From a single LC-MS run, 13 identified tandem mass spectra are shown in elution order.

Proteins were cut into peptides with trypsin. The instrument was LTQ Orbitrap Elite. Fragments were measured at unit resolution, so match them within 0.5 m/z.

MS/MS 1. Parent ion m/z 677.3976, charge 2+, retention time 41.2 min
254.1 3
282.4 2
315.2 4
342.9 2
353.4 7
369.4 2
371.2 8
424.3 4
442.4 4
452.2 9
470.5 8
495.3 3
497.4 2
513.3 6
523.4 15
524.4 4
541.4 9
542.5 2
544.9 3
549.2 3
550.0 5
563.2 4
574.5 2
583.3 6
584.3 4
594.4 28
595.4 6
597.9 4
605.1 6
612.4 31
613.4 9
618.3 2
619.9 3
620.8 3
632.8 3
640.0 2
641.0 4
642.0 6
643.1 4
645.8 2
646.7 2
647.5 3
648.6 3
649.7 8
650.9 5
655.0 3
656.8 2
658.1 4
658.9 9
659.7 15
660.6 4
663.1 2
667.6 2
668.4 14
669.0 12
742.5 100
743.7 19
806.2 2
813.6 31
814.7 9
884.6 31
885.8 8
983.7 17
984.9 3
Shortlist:
- VATVVAAPASQLAR: 90%
Bond coverage: 5 of 13 | Observed mass: 1352.781 Da
Peak assignments: 371.2 b4 | 442.4 a5 | 452.2 b5-H2O | 470.5 b5 | 523.4 b6-H2O | 524.4 b6-H2O M+1 | 541.4 b6 | 542.5 b6 M+1 | 574.5 y5 | 594.4 b7-H2O | 595.4 b7-H2O M+1 | 612.4 b7 | 613.4 b7 M+1 | 668.4 prec-H2O++ | 742.5 y7 | 813.6 y8 | 814.7 y8 M+1 | 884.6 y9 | 983.7 y10

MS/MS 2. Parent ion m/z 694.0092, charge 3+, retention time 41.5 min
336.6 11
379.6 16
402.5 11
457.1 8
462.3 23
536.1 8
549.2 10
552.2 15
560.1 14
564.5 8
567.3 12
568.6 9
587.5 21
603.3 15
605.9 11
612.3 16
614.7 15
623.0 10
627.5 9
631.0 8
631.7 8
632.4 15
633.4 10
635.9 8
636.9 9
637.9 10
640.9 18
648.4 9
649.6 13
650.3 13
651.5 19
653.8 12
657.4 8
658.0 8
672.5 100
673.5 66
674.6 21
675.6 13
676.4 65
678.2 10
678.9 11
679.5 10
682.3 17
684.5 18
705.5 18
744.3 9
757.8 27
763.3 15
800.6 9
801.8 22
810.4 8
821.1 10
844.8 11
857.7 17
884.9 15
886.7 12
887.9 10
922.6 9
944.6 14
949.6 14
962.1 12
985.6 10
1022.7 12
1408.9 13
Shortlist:
- SADARFDGTTNSGQPLSLSR: 90%
Bond coverage: 8 of 19 | Observed mass: 2079.006 Da
Peak assignments: 462.3 y4 | 603.3 y17+++ or b12-H2O++ | 612.3 b12++ | 631.0 y12++ | 631.7 b13-H2O++ | 640.9 b13++ | 648.4 b6 | 672.5 y6 | 763.3 b7 | 800.6 y7 | 857.7 y8 | 944.6 y9

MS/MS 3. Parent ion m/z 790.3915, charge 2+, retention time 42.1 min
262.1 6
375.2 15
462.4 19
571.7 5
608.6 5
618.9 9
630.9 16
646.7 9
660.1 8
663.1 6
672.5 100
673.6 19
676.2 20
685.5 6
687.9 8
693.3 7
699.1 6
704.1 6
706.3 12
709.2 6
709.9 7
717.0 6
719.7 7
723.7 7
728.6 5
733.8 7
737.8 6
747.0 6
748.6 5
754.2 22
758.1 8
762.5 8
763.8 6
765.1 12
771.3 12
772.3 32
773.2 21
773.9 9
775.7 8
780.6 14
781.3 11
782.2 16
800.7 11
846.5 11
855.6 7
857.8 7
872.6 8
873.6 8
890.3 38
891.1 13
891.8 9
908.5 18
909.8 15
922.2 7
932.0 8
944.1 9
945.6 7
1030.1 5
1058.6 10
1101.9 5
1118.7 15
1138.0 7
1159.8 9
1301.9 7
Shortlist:
- FDGTTNSGQPLSLSR: 99%
Bond coverage: 10 of 14 | Observed mass: 1578.768 Da
Peak assignments: 262.1 y2 | 375.2 y3 | 462.4 y4 | 630.9 y12++ | 672.5 y6 | 673.6 y6 M+1 | 706.3 b7-NH3 | 717.0 y14++ | 762.5 b8-H2O | 780.6 b8 | 781.3 prec-H2O++ | 800.7 y7 | 857.8 y8 | 890.3 b9-H2O | 891.1 b9-H2O M+1 | 908.5 b9 | 1058.6 y10 | 1118.7 b11 | 1159.8 y11

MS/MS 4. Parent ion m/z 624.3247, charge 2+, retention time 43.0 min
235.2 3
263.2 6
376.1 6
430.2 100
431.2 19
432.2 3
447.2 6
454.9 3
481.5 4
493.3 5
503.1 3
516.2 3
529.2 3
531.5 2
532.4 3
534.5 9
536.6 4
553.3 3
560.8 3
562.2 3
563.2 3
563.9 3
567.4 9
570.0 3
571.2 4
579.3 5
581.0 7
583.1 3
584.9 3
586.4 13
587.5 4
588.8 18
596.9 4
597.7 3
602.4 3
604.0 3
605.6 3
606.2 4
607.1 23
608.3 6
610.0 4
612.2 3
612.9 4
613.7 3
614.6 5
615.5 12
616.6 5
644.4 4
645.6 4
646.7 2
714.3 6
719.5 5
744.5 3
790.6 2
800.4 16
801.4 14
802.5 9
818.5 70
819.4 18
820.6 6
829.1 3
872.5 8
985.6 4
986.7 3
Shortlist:
- DFLASQGVPASR: 99%
Bond coverage: 7 of 11 | Observed mass: 1246.635 Da
Peak assignments: 235.2 a2 | 263.2 b2 | 376.1 b3 | 430.2 y4 | 431.2 y4 M+1 | 447.2 b4 | 516.2 b5-H2O | 529.2 y5 | 534.5 b5 | 586.4 y6 | 587.5 y6 M+1 | 615.5 prec-H2O++ | 644.4 b6-H2O | 719.5 b7 | 800.4 b8-H2O | 818.5 b8 | 819.4 b8 M+1 | 872.5 y9 | 985.6 y10

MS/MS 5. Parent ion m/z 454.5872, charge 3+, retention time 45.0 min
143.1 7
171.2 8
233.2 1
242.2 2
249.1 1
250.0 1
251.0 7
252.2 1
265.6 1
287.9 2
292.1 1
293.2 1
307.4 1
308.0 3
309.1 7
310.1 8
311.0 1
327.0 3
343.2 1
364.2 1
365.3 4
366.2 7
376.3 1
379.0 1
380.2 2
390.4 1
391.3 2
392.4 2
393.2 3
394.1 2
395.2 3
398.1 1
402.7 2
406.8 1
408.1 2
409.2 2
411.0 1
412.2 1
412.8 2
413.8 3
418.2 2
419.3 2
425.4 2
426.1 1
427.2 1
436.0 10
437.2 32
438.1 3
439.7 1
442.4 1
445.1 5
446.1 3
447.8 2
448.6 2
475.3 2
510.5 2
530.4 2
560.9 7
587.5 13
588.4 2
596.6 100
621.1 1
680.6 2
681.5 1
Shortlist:
- GIATAVFGDPSKAK: 90%
Bond coverage: 5 of 13 | Observed mass: 1360.740 Da
Peak assignments: 143.1 a2 | 171.2 b2 | 425.4 y8++ | 436.0 y13+++ | 510.5 y10++ | 560.9 y11++ | 587.5 y12-H2O++ | 596.6 y12++

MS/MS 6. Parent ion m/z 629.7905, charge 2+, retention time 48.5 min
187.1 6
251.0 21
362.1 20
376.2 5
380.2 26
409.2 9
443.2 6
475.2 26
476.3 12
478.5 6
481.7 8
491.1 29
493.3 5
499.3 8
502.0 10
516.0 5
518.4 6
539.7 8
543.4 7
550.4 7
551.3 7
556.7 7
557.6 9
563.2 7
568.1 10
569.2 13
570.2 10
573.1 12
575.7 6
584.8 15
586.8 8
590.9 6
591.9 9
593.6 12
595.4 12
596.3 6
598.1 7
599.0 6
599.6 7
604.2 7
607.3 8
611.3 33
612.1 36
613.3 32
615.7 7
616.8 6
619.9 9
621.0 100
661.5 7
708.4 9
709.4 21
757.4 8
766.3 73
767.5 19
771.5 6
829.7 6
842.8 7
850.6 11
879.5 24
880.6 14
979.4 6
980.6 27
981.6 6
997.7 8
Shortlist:
- DYTLGNDAFSR: 99%
Bond coverage: 6 of 10 | Observed mass: 1257.566 Da
Peak assignments: 251.0 a2 | 362.1 b3-H2O | 380.2 b3 | 409.2 y3 | 475.2 b4-H2O | 491.1 y9++ | 493.3 b4 | 550.4 b5 | 595.4 y5 | 596.3 y5 M+1 | 621.0 prec-H2O++ | 709.4 y6 | 766.3 y7 | 767.5 y7 M+1 | 879.5 y8 | 880.6 y8 M+1 | 979.4 b9-H2O | 980.6 y9 | 981.6 y9 M+1

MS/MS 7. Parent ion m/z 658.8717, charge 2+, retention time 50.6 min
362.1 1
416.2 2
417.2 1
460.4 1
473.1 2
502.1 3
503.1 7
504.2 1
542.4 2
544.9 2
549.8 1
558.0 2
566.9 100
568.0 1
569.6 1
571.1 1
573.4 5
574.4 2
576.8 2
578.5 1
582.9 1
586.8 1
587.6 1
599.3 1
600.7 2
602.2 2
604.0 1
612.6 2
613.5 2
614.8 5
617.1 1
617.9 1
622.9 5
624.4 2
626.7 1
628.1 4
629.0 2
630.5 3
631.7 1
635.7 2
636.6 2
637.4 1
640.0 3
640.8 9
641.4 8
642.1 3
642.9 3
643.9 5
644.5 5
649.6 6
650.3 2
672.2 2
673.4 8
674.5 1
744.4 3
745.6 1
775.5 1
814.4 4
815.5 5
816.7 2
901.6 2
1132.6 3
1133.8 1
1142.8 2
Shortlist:
- LAPGYAAGISGIAR: 99%
Bond coverage: 6 of 13 | Observed mass: 1315.729 Da
Peak assignments: 416.2 y4 | 503.1 y5 | 504.2 y5 M+1 | 566.9 y12++ | 573.4 b6 | 574.4 b6 M+1 | 644.5 b7 | 744.4 y8 | 745.6 y8 M+1 | 814.4 b9 | 815.5 y9 | 901.6 b10 | 1132.6 y12 | 1133.8 y12 M+1

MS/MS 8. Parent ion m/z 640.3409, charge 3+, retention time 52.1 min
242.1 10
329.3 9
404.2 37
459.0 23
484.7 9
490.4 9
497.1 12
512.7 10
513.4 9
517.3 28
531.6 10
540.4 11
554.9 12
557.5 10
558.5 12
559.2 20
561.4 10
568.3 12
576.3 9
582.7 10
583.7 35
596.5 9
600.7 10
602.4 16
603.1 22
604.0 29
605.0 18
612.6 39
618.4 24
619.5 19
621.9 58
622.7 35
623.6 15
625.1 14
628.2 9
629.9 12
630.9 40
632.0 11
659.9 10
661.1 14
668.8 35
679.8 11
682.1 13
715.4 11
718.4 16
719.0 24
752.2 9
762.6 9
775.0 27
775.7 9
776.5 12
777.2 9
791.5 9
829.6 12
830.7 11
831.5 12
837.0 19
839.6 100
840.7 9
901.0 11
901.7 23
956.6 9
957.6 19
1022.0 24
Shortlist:
- IKELVSEGAYDGVVFHR: 99%
Bond coverage: 5 of 16 | Observed mass: 1918.001 Da
Peak assignments: 242.1 b2 | 668.8 y12++ | 718.4 y13++ | 775.0 y14++ | 829.6 y7 | 839.6 y15++

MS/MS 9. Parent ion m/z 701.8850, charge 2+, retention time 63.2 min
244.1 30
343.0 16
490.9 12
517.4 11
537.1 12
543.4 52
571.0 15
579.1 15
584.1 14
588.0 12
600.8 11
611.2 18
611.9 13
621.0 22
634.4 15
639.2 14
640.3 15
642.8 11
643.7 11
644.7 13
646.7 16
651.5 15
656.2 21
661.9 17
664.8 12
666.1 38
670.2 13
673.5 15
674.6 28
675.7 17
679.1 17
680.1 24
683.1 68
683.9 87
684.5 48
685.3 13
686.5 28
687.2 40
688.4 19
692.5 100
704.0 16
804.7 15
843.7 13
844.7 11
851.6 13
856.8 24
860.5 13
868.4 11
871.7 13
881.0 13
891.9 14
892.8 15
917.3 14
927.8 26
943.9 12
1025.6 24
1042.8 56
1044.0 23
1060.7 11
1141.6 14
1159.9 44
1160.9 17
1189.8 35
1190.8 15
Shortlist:
- VNFDAAELTVVPK: 99%
Bond coverage: 7 of 12 | Observed mass: 1401.755 Da
Peak assignments: 543.4 y5 | 692.5 prec-H2O++ | 856.8 y8 | 860.5 b8 | 927.8 y9 | 1042.8 y10 | 1044.0 y10 M+1 | 1060.7 b10 | 1159.9 b11 | 1160.9 b11 M+1 | 1189.8 y11 | 1190.8 y11 M+1

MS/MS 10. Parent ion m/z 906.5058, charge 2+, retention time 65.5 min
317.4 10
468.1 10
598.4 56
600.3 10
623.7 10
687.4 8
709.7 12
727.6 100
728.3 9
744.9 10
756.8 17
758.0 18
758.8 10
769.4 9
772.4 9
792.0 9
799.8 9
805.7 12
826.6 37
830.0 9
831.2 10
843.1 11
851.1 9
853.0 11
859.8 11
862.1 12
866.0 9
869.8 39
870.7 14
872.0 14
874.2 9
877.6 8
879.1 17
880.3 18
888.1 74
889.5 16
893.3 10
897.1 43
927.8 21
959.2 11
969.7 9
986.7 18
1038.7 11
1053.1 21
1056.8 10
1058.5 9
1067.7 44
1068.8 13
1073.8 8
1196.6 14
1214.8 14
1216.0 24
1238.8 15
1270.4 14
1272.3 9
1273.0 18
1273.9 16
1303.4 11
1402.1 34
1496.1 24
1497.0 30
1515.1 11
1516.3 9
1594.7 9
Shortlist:
- AILIETDETVEPLAVAK: 99%
Bond coverage: 9 of 16 | Observed mass: 1810.997 Da
Peak assignments: 317.4 y3 | 598.4 y6 | 623.7 b6-H2O | 709.7 y7-H2O | 727.6 y7 | 756.8 b7 | 826.6 y8 | 897.1 prec-H2O++ | 927.8 y9 | 986.7 b9 | 1056.8 y10 | 1067.7 b10-H2O | 1068.8 b10-H2O M+1 | 1214.8 b11 | 1273.0 y12 | 1273.9 y12 M+1 | 1402.1 y13 | 1496.1 b14 | 1515.1 y14 | 1516.3 y14 M+1

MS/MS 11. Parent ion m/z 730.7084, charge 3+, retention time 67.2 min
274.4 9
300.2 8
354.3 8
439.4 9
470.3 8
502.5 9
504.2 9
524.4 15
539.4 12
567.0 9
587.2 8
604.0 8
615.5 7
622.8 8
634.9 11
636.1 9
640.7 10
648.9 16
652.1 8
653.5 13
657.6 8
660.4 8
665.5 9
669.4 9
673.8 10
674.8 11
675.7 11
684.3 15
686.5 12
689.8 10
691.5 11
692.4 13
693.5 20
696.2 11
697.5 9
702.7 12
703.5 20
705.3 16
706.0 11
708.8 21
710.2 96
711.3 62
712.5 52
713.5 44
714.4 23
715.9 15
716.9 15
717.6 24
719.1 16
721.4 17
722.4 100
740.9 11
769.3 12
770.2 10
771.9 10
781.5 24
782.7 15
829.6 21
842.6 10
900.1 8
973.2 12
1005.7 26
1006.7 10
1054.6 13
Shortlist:
- IGQNVKEVLEADLAGEYDAR: 90%
Bond coverage: 6 of 19 | Observed mass: 2189.103 Da
Peak assignments: 524.4 y4 | 648.9 b12++ | 653.5 y5 | 692.4 y6-H2O | 710.2 y6 | 781.5 y7 | 782.7 y7 M+1 | 973.2 b18++

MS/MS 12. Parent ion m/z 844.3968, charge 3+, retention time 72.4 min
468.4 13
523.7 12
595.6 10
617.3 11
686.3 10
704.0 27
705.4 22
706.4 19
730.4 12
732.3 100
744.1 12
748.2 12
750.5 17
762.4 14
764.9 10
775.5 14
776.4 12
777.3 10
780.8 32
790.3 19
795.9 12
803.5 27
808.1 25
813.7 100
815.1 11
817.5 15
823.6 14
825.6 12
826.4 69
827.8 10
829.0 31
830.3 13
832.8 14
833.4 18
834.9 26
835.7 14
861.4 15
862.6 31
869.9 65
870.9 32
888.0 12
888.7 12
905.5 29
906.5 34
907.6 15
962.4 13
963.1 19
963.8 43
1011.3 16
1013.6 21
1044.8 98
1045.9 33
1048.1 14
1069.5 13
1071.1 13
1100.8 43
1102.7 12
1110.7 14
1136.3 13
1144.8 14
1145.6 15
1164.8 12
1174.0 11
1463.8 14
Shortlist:
- WGSLYDALYGTDAISDADGAEKGR: 99%
Bond coverage: 11 of 23 | Observed mass: 2530.169 Da
Peak assignments: 595.6 y12++ | 617.3 y6 | 732.3 y7 or y15++ | 803.5 y8 | 813.7 y16++ | 869.9 y17++ | 905.5 y18++ | 906.5 b8 | 907.6 b8 M+1 | 963.1 y19++ | 1044.8 y20++ | 1069.5 b9 | 1100.8 y21++ | 1144.8 y22++

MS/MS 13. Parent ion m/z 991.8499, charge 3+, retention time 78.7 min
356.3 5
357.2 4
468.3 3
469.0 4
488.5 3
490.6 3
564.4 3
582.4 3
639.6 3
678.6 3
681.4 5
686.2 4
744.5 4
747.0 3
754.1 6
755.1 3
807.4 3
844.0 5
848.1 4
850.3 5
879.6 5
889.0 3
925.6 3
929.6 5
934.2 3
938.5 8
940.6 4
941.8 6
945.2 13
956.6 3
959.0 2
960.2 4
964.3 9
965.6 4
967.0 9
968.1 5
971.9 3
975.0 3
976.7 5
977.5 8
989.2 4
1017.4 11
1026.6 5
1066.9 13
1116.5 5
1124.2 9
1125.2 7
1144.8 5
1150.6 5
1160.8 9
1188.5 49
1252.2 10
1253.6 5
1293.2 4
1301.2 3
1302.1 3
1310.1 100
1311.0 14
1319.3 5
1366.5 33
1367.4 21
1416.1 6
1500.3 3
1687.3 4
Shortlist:
- NQIDQGADVIYAAAGATGIGVLQTAADNKK: 90%
Bond coverage: 9 of 29 | Observed mass: 2972.528 Da
Peak assignments: 356.3 b3 | 582.4 b5-NH3 | 850.3 b18-H2O++ | 941.8 b9 | 1017.4 y21++ | 1066.9 y22++ | 1124.2 y23++ | 1144.8 y11 | 1188.5 y25++ | 1252.2 y26++ | 1310.1 y27++ | 1366.5 y28++ | 1416.1 y14